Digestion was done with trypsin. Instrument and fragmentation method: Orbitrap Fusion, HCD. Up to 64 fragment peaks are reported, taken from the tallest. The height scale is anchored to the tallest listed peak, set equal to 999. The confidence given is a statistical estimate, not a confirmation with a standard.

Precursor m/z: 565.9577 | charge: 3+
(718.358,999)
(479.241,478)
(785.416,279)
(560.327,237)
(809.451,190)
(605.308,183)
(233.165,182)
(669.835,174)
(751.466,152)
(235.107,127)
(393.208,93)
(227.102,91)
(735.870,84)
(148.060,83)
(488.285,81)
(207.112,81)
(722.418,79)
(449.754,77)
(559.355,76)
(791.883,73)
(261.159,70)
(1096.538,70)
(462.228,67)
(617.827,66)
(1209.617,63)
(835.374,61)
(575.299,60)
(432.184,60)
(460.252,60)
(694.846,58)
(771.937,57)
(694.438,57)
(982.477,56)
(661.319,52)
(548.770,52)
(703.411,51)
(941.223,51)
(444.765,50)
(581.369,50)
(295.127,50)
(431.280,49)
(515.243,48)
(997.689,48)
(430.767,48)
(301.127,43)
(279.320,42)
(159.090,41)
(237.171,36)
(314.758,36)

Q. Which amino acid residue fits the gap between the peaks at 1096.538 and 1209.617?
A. They sit 113.079 apart, and that matches leucine or isoleucine (L/I) (residue mass 113.084).

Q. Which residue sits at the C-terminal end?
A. That is arginine (R).

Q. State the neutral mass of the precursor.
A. Evaluating 3 × (m/z − 1.00728) gives 1694.851 Da.

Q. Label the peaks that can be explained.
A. 462.228 [y(4)], 703.411 [y(6) +KI], 1096.538 [y(9) +DYD], 548.770 [y(9)++], 1209.617 [y(10) +I], 605.308 [y(10)++], 669.835 [y(11)++ +E], 718.358 [y(12)++ +P], 479.241 [y(12)+++], 791.883 [y(13)++ +F], 261.159 [b(2) +IF], 617.827 [b(10)++], 661.319 [y(11)-NH3++], 233.165 [a(2)]

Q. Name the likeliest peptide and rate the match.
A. IFPEIDYDKIDATR
Assignment confidence: 99%